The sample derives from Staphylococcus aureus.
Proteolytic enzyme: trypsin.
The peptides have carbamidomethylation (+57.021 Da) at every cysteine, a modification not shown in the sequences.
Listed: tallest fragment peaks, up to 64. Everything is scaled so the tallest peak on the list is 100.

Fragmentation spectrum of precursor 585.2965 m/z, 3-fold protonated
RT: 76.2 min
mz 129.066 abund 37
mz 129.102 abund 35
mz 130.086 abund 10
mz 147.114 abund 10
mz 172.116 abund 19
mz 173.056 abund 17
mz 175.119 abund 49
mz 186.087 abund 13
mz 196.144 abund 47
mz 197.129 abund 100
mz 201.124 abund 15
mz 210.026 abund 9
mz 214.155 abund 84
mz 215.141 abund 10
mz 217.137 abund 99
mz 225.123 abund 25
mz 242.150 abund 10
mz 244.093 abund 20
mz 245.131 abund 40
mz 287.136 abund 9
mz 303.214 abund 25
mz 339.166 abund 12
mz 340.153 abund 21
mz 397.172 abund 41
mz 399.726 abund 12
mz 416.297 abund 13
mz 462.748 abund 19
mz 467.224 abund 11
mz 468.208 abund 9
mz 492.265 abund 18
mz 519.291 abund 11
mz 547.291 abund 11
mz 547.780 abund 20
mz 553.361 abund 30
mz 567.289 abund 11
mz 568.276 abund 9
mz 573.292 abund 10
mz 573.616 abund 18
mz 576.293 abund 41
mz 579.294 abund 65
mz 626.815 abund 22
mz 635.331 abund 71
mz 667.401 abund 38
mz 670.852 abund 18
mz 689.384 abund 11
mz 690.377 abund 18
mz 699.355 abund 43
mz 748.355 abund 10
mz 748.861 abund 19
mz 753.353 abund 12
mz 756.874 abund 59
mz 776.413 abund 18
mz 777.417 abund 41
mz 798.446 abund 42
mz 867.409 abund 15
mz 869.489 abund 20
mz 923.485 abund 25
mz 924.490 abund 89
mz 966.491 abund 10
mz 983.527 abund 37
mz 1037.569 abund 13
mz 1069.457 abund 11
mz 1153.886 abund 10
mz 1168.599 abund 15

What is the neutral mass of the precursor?
That works out to 1752.868 Da: (m/z − 1.00728) × 3.

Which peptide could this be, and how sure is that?
QIDGATGQNAMNHIKR (0.99)

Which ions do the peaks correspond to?
int GA (129.066), int DG (173.056), y1 (175.119), int GQ (186.087), a2 (214.155), b2-NH3 (225.123), b2 (242.150), int DGA (244.093), int TGQ (287.136), y2 (303.214), b3-H2O (339.166), b3-NH3 (340.153), b4-NH3 (397.172), y6++ (399.726), y3 (416.297), b5-H2O (467.224), b5-NH3 (468.208), y8++ (492.265), y9-NH3++ (547.780), y4 (553.361), b6-H2O (568.276), y10-NH3++ (576.293), precursor-H2O+++ (579.294), y11-NH3++ (626.815), y11++ (635.331), y5 (667.401), y12++ (670.852), y13++ (699.355), y14-NH3++ (748.355), b8-H2O (753.353), y14++ (756.874), y6 (798.446), b9-H2O (867.409), y7 (869.489), y8-NH3 (966.491), y8 (983.527), b11-H2O (1069.457), y10 (1168.599)

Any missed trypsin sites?
Cleavage did not occur after K15; the total is 1.

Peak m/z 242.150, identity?
What appears at m/z 242.150 is b2, namely the first 2 residues (QI), charge 1+.